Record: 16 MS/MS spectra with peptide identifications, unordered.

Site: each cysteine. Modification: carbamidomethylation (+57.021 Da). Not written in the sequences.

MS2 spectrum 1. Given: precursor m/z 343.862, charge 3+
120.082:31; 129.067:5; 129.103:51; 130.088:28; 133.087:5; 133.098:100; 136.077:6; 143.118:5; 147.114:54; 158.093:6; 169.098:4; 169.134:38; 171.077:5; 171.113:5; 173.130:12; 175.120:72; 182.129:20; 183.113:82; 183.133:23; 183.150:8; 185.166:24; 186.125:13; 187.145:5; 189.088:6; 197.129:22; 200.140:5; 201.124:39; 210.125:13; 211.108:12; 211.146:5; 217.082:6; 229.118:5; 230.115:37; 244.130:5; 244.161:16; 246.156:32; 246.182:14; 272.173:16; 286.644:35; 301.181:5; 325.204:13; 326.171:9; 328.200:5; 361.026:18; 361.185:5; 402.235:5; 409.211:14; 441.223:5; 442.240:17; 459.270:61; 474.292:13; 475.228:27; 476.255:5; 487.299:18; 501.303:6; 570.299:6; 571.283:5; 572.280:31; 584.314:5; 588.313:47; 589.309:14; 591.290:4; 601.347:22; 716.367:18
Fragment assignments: [(175.120, "y(1)"), (272.173, "y(2)"), (487.299, "y(4)"), (601.347, "y(5)"), (716.367, "y(6)"), (409.211, "y(7)(2+)"), (158.093, "y(1)-17"), (584.314, "y(5)-17"), (185.166, "a(2)")]
Rank 1: LVTDNSKPR
Certainty: 0.99

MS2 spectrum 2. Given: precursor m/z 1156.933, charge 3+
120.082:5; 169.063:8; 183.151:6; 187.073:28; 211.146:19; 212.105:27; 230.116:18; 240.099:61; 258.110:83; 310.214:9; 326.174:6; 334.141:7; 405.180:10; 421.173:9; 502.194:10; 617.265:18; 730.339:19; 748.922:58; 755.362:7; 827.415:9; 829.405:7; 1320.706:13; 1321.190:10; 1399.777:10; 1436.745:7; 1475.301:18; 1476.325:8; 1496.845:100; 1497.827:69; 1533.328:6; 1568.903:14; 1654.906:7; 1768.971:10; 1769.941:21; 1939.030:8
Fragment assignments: [(1399.777, "y(12)"), (1496.845, "y(13)"), (748.922, "y(13)(2+)"), (1654.906, "y(15)"), (1768.971, "y(16)"), (1939.030, "y(18)"), (1320.706, "y(25)(2+)"), (1475.301, "y(28)(2+)"), (187.073, "b(2)"), (258.110, "b(3)"), (405.180, "b(4)"), (617.265, "b(6)"), (730.339, "b(7)"), (829.405, "b(8)"), (169.063, "b(2)-18"), (240.099, "b(3)-18"), (502.194, "b(5)-18"), (230.116, "a(3)"), (183.151, "int. PL-28"), (211.146, "int. PL"), (310.214, "int. PLV"), (326.174, "int. DPL"), (334.141, "int. AFD"), (421.173, "int. SAFD"), (120.082, "immonium F")]
Rank 1: (+42.01)-GSAFDPLVTATEDLAAVNSAPPLSNLTQEELKK
Certainty: 0.90

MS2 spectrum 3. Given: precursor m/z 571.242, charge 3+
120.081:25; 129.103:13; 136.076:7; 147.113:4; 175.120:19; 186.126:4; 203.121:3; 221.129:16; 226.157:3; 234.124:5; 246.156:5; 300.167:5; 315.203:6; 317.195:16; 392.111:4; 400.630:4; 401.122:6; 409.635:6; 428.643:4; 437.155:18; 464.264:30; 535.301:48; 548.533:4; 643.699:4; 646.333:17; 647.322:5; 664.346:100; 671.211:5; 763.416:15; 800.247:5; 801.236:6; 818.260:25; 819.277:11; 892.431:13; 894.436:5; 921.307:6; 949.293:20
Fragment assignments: [(175.120, "y(1)"), (246.156, "y(2)"), (317.195, "y(3)"), (464.264, "y(4)"), (535.301, "y(5)"), (664.346, "y(6)"), (763.416, "y(7)"), (818.260, "b(7)"), (409.635, "b(7)(2+)"), (949.293, "b(8)"), (300.167, "y(3)-17"), (646.333, "y(6)-18"), (647.322, "y(6)-17"), (800.247, "b(7)-18"), (801.236, "b(7)-17"), (400.630, "b(7)-18(2+)"), (401.122, "b(7)-17(2+)"), (921.307, "a(8)"), (120.081, "immonium F")]
Rank 1: NDCHGSM(+15.99)MVEAFAAR
Certainty: 0.99

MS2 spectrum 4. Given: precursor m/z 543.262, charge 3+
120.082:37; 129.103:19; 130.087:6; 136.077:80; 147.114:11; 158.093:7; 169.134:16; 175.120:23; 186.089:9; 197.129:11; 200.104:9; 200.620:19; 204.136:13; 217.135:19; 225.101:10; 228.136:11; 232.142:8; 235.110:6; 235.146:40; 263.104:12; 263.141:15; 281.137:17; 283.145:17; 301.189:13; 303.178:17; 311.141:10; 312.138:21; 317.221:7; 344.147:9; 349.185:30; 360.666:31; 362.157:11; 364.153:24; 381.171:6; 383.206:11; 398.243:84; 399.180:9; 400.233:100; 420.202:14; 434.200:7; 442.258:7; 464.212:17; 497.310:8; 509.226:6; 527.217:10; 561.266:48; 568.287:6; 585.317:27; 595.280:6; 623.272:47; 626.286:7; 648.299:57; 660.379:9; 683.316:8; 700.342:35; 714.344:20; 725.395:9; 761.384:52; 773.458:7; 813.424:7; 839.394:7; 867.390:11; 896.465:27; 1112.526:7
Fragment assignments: [(175.120, "y(1)"), (349.185, "y(3)"), (464.212, "y(4)"), (561.266, "y(5)"), (281.137, "y(5)(2+)"), (648.299, "y(6)"), (761.384, "y(7)"), (225.101, "b(2)"), (362.157, "b(3)"), (509.226, "b(4)"), (623.272, "b(5)"), (312.138, "b(5)(2+)"), (360.666, "b(6)(2+)"), (867.390, "b(7)"), (434.200, "b(7)(2+)"), (158.093, "y(1)-17"), (344.147, "b(3)-18"), (595.280, "a(5)"), (839.394, "a(7)"), (399.180, "int. HFN"), (120.082, "immonium F")]
Rank 1: SHHFNPFLSPDSSR
Certainty: 0.99

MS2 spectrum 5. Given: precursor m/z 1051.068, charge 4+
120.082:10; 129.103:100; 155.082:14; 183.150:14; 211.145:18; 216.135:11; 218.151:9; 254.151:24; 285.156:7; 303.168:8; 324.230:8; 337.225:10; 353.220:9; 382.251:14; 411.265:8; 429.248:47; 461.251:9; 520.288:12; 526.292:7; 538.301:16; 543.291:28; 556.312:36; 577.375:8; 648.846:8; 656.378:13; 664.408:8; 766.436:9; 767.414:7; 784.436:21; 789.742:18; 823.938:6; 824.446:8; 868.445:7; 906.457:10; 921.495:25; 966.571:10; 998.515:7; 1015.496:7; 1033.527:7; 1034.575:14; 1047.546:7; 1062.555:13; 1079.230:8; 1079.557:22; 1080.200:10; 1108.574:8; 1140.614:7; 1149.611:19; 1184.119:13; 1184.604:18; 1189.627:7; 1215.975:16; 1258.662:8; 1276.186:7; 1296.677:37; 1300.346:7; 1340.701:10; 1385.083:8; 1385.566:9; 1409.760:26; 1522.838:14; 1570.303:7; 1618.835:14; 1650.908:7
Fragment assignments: [(218.151, "y(2)"), (429.248, "y(4)"), (543.291, "y(5)"), (656.378, "y(6)"), (784.436, "y(7)"), (921.495, "y(8)"), (461.251, "y(8)(2+)"), (1034.575, "y(9)"), (1149.611, "y(10)"), (1296.677, "y(11)"), (648.846, "y(11)(2+)"), (1409.760, "y(12)"), (1522.838, "y(13)"), (1650.908, "y(14)"), (1079.230, "y(28)(3+)"), (1215.975, "y(32)(3+)"), (303.168, "b(3)"), (556.312, "b(6)"), (966.571, "b(10)"), (823.938, "b(16)(2+)"), (1184.119, "b(22)(2+)"), (789.742, "b(22)(3+)"), (129.103, "y(1)-18"), (767.414, "y(7)-17"), (285.156, "b(3)-18"), (538.301, "b(6)-18"), (155.082, "int. PG"), (183.150, "int. PL-28"), (211.145, "int. PL"), (216.135, "int. SK"), (254.151, "int. PGV"), (324.230, "int. PLI"), (411.265, "int. PLIS"), (577.375, "int. PGVPLI"), (120.082, "immonium F"), (824.446, "b(16)(2+)+i"), (1079.557, "y(28)(3+)+i")]
Rank 1: SSKPGVPLISPPPHHDIYSIEDLAQLIFDLHQINPNAK
Certainty: 0.90

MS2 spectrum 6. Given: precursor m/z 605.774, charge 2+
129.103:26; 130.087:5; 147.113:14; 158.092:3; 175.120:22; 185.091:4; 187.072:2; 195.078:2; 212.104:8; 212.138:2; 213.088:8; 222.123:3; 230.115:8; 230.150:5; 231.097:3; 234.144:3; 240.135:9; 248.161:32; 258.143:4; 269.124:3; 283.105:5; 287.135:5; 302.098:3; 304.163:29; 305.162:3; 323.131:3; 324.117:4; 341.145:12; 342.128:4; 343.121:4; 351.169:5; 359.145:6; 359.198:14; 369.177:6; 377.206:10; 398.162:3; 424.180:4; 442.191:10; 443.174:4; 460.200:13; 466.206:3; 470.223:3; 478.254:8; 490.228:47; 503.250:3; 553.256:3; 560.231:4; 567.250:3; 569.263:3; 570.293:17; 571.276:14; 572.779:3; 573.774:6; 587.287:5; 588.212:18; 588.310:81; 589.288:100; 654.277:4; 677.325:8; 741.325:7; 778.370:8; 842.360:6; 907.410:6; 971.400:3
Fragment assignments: [(175.120, "y(1)"), (466.206, "y(4)"), (567.250, "y(5)"), (654.277, "y(6)"), (741.325, "y(7)"), (842.360, "y(8)"), (971.400, "y(9)"), (240.135, "b(2)"), (369.177, "b(3)"), (470.223, "b(4)"), (158.092, "y(1)-17"), (778.370, "y(8)-64"), (907.410, "y(9)-64"), (222.123, "b(2)-18"), (351.169, "b(3)-18"), (212.138, "a(2)"), (573.774, "precursor-64(2+)")]
Rank 1: (-17.03)-QKETSSTSGM(+15.99)R
Certainty: 0.90

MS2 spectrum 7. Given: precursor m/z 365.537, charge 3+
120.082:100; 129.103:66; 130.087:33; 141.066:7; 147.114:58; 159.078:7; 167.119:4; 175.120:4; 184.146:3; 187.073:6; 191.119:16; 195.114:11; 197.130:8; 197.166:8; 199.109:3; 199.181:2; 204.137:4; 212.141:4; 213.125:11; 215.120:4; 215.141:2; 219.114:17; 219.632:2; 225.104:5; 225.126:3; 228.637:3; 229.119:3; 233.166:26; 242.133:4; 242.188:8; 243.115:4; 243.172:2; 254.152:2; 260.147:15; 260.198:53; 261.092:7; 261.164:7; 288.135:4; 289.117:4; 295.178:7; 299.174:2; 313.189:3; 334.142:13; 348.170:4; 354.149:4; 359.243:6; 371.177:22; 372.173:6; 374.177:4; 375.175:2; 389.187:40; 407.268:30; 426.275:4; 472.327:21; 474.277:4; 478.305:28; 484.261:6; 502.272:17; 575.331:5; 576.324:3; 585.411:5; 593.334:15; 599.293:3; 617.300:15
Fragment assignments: [(147.114, "y(1)"), (260.198, "y(2)"), (407.268, "y(3)"), (204.137, "y(3)(2+)"), (478.305, "y(4)"), (593.334, "y(5)"), (260.147, "b(2)"), (389.187, "b(3)"), (502.272, "b(4)"), (617.300, "b(5)"), (129.103, "y(1)-18"), (130.087, "y(1)-17"), (242.188, "y(2)-18"), (243.172, "y(2)-17"), (242.133, "b(2)-18"), (243.115, "b(2)-17"), (371.177, "b(3)-18"), (484.261, "b(4)-18"), (599.293, "b(5)-18"), (474.277, "a(4)"), (159.078, "int. DA-28"), (187.073, "int. DA"), (191.119, "int. AF-28"), (219.114, "int. AF"), (229.119, "int. LD"), (261.092, "int. ME"), (334.142, "int. DAF"), (374.177, "int. MEL"), (120.082, "immonium F")]
Rank 1: KMELDAFLK
Certainty: 0.99

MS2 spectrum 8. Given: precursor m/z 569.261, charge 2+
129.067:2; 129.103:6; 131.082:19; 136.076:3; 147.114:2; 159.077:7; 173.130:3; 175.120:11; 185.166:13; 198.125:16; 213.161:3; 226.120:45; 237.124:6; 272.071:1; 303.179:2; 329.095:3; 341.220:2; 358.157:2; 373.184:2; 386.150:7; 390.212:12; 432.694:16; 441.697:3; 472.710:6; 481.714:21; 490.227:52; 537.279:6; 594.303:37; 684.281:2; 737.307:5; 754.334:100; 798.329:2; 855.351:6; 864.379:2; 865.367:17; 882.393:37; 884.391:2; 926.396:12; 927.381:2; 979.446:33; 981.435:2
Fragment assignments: [(175.120, "y(1)"), (303.179, "y(2)"), (390.212, "y(3)"), (537.279, "y(4)"), (594.303, "y(5)"), (754.334, "y(6)"), (882.393, "y(7)"), (441.697, "y(7)(2+)"), (979.446, "y(8)"), (490.227, "y(8)(2+)"), (159.077, "b(2)"), (373.184, "y(3)-17"), (737.307, "y(6)-17"), (864.379, "y(7)-18"), (865.367, "y(7)-17"), (432.694, "y(7)-18(2+)"), (481.714, "y(8)-17(2+)"), (131.082, "a(2)"), (198.125, "int. PQ-28"), (226.120, "int. PQ"), (386.150, "int. PQC")]
Rank 1: SAPQCGFSQR
Certainty: 0.99

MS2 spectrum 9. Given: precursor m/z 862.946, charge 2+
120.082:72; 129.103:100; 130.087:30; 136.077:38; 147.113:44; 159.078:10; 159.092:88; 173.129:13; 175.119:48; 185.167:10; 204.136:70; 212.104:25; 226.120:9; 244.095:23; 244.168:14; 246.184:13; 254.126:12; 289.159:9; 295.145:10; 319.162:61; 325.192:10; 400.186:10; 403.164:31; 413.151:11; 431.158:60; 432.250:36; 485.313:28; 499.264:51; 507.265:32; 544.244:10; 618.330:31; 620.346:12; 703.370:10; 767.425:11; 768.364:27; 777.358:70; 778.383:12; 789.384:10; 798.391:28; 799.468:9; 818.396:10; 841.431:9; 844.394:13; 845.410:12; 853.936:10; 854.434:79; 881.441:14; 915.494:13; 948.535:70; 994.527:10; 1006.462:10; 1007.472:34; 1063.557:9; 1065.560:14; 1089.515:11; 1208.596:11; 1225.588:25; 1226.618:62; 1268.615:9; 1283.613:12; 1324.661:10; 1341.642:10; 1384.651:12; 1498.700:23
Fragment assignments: [(175.119, "y(1)"), (289.159, "y(2)"), (948.535, "y(9)"), (1063.557, "y(10)"), (1226.618, "y(11)"), (1341.642, "y(12)"), (499.264, "b(4)"), (777.358, "b(6)"), (1208.596, "y(11)-18"), (254.126, "b(2)-17"), (853.936, "precursor-18(2+)"), (854.434, "precursor-17(2+)"), (120.082, "immonium F"), (136.077, "immonium Y")]
Rank 1: NRLDYDAVFGTALNR
Certainty: 0.90

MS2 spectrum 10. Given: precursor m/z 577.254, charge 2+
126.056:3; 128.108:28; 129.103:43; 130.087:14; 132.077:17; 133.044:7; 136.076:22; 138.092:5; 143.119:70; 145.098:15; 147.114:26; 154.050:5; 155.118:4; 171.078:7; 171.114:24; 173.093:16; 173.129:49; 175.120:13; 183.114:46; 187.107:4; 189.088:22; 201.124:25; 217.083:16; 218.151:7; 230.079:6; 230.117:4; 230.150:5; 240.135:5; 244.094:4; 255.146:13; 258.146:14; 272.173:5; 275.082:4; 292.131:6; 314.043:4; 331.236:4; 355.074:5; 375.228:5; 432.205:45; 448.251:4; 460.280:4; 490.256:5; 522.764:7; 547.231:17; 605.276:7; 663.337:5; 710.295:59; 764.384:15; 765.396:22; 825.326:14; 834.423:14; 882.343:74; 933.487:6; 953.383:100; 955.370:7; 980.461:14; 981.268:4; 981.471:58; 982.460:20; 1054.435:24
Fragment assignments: [(175.120, "y(1)"), (272.173, "y(2)"), (432.205, "y(3)"), (547.231, "y(4)"), (710.295, "y(5)"), (825.326, "y(6)"), (953.383, "y(8)"), (1054.435, "y(9)"), (201.124, "b(2)"), (882.343, "b(8)"), (255.146, "y(2)-17"), (183.114, "b(2)-18"), (173.129, "a(2)"), (145.098, "int. TA-28"), (173.093, "int. TA"), (230.117, "int. TAG"), (244.094, "int. AGD"), (133.044, "immonium C(cam)"), (136.076, "immonium Y")]
Rank 1: VTAGDYDCPR
Certainty: 0.99

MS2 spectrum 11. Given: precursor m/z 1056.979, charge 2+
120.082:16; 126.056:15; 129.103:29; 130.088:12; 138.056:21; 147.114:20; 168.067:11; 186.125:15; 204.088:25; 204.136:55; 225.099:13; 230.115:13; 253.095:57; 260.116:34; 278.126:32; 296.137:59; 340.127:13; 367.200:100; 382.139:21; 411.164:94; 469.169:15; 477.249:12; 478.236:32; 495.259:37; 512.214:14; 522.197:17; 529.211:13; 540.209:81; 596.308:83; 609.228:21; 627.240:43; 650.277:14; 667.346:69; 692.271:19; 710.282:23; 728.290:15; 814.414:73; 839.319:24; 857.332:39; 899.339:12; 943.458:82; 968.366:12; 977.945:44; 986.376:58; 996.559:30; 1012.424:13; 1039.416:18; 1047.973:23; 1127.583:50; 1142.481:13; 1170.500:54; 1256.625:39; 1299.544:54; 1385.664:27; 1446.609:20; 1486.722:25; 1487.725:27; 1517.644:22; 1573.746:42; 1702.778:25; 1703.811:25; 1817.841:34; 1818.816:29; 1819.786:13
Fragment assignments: [(147.114, "y(1)"), (204.136, "y(2)"), (367.200, "y(3)"), (495.259, "y(4)"), (596.308, "y(5)"), (667.346, "y(6)"), (814.414, "y(7)"), (943.458, "y(8)"), (1127.583, "y(10)"), (1256.625, "y(11)"), (1385.664, "y(12)"), (1486.722, "y(13)"), (1573.746, "y(14)"), (1702.778, "y(15)"), (977.945, "y(17)(2+)"), (296.137, "b(3)"), (411.164, "b(4)"), (540.209, "b(5)"), (627.240, "b(6)"), (728.290, "b(7)"), (857.332, "b(8)"), (986.376, "b(9)"), (529.211, "b(10)(2+)"), (1170.500, "b(11)"), (1299.544, "b(12)"), (650.277, "b(12)(2+)"), (1446.609, "b(13)"), (1517.644, "b(14)"), (129.103, "y(1)-18"), (130.088, "y(1)-17"), (186.125, "y(2)-18"), (477.249, "y(4)-18"), (478.236, "y(4)-17"), (278.126, "b(3)-18"), (522.197, "b(5)-18"), (609.228, "b(6)-18"), (710.282, "b(7)-18"), (839.319, "b(8)-18"), (968.366, "b(9)-18"), (512.214, "a(5)"), (1047.973, "precursor-18(2+)"), (225.099, "int. SH"), (230.115, "int. TQ"), (253.095, "int. HD"), (340.127, "int. SHD"), (382.139, "int. HDE"), (469.169, "int. SHDE"), (120.082, "immonium F"), (1487.725, "y(13)+i")]
Rank 1: ASHDESTEEAIEFATQYGK
Certainty: 0.99

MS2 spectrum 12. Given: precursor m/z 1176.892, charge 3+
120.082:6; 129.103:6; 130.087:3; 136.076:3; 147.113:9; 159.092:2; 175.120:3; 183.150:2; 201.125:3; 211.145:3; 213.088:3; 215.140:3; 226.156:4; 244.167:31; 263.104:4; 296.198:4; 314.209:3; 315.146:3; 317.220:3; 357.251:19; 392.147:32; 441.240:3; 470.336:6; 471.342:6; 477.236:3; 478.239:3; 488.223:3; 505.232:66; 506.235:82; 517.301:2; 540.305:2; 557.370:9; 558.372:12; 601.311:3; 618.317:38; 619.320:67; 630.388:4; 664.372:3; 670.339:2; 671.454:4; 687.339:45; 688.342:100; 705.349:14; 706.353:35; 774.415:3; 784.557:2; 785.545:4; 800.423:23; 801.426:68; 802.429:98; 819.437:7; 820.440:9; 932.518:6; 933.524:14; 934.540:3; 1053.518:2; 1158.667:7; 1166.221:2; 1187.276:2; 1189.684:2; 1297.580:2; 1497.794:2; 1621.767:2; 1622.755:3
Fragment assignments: [(147.113, "y(1)"), (317.220, "y(3)"), (517.301, "y(5)"), (664.372, "y(6)"), (1053.518, "y(9)"), (705.349, "y(12)(2+)"), (1621.767, "y(14)"), (315.146, "b(3)"), (129.103, "y(1)-18"), (130.087, "y(1)-17"), (774.415, "y(7)-18"), (120.082, "immonium F"), (159.092, "immonium W")]
Rank 1: GWAFAQIADIIWM(+15.99)ETASPDLNECTQFAEGIK
Certainty: 0.90

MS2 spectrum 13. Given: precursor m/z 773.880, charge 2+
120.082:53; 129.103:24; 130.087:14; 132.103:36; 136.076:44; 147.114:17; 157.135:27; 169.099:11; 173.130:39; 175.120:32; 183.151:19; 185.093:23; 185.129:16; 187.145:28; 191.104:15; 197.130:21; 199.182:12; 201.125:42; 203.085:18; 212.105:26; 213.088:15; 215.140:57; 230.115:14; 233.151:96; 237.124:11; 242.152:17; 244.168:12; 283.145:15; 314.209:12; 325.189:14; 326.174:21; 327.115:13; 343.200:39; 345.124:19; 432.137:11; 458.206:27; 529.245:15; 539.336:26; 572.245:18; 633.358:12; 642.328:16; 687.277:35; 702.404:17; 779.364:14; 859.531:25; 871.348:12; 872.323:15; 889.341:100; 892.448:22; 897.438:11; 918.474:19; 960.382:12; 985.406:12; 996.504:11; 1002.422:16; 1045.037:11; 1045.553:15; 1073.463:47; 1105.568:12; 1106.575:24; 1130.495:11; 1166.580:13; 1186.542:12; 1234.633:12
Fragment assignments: [(132.103, "y(1)"), (233.151, "y(2)"), (185.129, "b(2)"), (529.245, "b(5)"), (642.328, "b(6)"), (1073.463, "b(10)"), (1186.542, "b(11)"), (215.140, "y(2)-18"), (343.200, "y(3)-18"), (157.135, "a(2)"), (327.115, "int. PSC-18"), (345.124, "int. PSC"), (432.137, "int. NDSD"), (458.206, "int. PSCL"), (687.277, "int. PSCLND")]
Rank 1: IAPSCLNDSDIQTL
Certainty: 0.99

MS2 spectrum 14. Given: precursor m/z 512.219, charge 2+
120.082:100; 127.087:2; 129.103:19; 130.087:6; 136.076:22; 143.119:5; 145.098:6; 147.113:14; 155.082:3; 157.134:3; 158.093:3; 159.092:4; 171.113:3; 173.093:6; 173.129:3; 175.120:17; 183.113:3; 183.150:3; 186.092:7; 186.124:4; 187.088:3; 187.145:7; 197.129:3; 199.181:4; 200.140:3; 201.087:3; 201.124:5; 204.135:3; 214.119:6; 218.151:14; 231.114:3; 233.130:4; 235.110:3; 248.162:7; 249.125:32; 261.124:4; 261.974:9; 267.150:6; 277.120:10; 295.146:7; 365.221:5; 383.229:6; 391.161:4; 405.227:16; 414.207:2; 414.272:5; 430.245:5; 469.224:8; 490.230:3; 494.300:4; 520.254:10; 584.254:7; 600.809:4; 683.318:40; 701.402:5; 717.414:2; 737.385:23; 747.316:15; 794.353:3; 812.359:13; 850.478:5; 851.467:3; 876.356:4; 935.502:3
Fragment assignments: [(175.120, "y(1)"), (469.224, "y(3)"), (584.254, "y(4)"), (747.316, "y(5)"), (876.356, "y(6)"), (277.120, "b(2)"), (158.093, "y(1)-17"), (405.227, "y(3)-64"), (520.254, "y(4)-64"), (683.318, "y(5)-64"), (812.359, "y(6)-64"), (249.125, "a(2)"), (120.082, "immonium F"), (136.076, "immonium Y")]
Rank 1: FEYDFM(+15.99)R
Certainty: 0.99

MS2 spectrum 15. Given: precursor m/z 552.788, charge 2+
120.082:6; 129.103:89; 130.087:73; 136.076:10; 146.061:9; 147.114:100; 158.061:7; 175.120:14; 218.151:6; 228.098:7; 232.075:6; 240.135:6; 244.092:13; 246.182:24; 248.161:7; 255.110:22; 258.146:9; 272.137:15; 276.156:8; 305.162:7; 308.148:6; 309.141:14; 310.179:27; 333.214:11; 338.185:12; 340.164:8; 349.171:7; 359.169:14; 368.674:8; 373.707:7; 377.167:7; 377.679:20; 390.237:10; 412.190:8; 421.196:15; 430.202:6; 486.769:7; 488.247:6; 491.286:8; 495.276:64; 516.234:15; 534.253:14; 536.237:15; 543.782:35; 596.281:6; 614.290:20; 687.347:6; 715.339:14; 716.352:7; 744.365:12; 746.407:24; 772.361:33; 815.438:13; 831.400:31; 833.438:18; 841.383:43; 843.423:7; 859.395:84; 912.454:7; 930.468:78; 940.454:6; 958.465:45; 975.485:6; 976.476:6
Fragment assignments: [(147.114, "y(1)"), (246.182, "y(2)"), (333.214, "y(3)"), (390.237, "y(4)"), (491.286, "y(5)"), (746.407, "y(8)"), (373.707, "y(8)(2+)"), (833.438, "y(9)"), (495.276, "y(10)(2+)"), (272.137, "b(2)"), (359.169, "b(3)"), (614.290, "b(6)"), (715.339, "b(7)"), (772.361, "b(8)"), (859.395, "b(9)"), (430.202, "b(9)(2+)"), (958.465, "b(10)"), (129.103, "y(1)-18"), (130.087, "y(1)-17"), (815.438, "y(9)-18"), (255.110, "b(2)-17"), (596.281, "b(6)-18"), (349.171, "b(7)-18(2+)"), (377.679, "b(8)-18(2+)"), (841.383, "b(9)-18"), (421.196, "b(9)-18(2+)"), (940.454, "b(10)-18"), (687.347, "a(7)"), (744.365, "a(8)"), (831.400, "a(9)"), (930.468, "a(10)"), (543.782, "precursor-18(2+)")]
Rank 1: DRSPGTTGSVK
Certainty: 0.99

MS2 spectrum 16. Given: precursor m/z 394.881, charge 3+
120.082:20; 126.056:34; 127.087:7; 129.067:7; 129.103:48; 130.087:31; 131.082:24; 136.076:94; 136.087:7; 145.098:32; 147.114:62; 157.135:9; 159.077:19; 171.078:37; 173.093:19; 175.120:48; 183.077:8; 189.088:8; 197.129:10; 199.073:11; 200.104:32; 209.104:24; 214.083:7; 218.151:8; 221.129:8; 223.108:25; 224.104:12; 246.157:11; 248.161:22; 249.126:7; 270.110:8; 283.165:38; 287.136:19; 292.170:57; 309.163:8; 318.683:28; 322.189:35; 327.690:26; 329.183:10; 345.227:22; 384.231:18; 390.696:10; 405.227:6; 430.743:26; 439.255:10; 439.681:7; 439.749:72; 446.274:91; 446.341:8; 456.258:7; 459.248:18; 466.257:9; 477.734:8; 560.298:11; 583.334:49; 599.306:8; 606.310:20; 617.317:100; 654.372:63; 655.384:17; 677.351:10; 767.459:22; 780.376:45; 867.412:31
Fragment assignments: [(175.120, "y(1)"), (246.157, "y(2)"), (345.227, "y(3)"), (446.274, "y(4)"), (583.334, "y(5)"), (292.170, "y(5)(2+)"), (654.372, "y(6)"), (327.690, "y(6)(2+)"), (767.459, "y(7)"), (384.231, "y(7)(2+)"), (283.165, "y(5)-18(2+)"), (318.683, "y(6)-18(2+)"), (439.255, "y(8)-18(2+)"), (439.749, "y(8)-17(2+)"), (199.073, "b(2)-18"), (270.110, "b(3)-18"), (189.088, "a(2)"), (287.136, "int. SAQ"), (322.189, "int. IAH")]
Rank 1: ESAQIAHTVAR
Certainty: 0.99

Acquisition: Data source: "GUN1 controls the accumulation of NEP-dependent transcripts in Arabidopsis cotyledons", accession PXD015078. The biological source of the sample is Arabidopsis thaliana. The proteins had been digested by trypsin. MS/MS acquired on Q Exactive.